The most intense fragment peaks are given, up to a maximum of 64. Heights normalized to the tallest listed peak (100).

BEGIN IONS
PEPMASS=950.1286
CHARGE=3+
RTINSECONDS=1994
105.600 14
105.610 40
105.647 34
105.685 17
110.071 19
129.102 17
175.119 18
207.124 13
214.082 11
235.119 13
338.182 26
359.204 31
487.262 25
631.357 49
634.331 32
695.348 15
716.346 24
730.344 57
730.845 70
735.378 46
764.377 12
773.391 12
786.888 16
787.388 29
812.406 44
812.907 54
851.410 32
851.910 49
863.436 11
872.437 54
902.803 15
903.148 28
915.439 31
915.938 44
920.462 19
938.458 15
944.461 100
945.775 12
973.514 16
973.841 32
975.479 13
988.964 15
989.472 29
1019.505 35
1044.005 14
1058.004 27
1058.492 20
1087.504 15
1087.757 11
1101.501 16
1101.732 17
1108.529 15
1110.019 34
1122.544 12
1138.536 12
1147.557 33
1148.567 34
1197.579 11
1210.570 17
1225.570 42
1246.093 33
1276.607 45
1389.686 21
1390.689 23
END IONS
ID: RVLFDMTGMSSPHLEQFHTFGAPSR
Chance of being right: 99%
Other contenders: none close
Theoretical neutral mass: 2847.3585 Da | Error: +1.9 ppm | Explained intensity: 61% | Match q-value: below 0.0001 | Source protein: NUDIX hydrolase (Amuc_0278, B2UMR4) | Position in protein: 62-86 | Species: Akkermansia muciniphila | Observed mass: 2847.364 Da | Order not fixed by the main ion series: R1-D5, M6-T7, M9-S10, P12-H13, G21-A22, P23-S24
Peak annotations: imm(H) = 110.071; y1 = 175.119; int. PH-CO = 207.124; int. PH = 235.119; y3 = 359.204; y5 = 487.262; b5 = 631.357; y6 = 634.331; y12^2 = 695.348; b13^2 = 730.344; b13^2 iso1 = 730.845; y7 = 735.378; b14^2 = 786.888; b14^2 iso1 = 787.388; y14^2 = 812.406; y14^2 iso1 = 812.907; b15^2 = 851.410; b15^2 iso1 = 851.910; b7 = 863.436; y8 = 872.437; b16^2 = 915.439; b16^2 iso1 = 915.938; b8 = 920.462; b17^2 = 988.964; b17^2 iso1 = 989.472; y9 = 1019.505; b10 = 1138.536; y10 = 1147.557; y10 iso1 = 1148.567; a11 = 1197.579; b11 = 1225.570; y11 = 1276.607; y12 = 1389.686; y12 iso1 = 1390.689

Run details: In terms of species, the sample is from Akkermansia muciniphila ATCC BAA-835. Experimental condition: strain: MucT (ATCC BAA-835); material: cells; medium: basal medium; treatment: vehicle control; time: 21 h. Digestion was done with trypsin. Measured on Orbitrap Exploris 480 (HCD).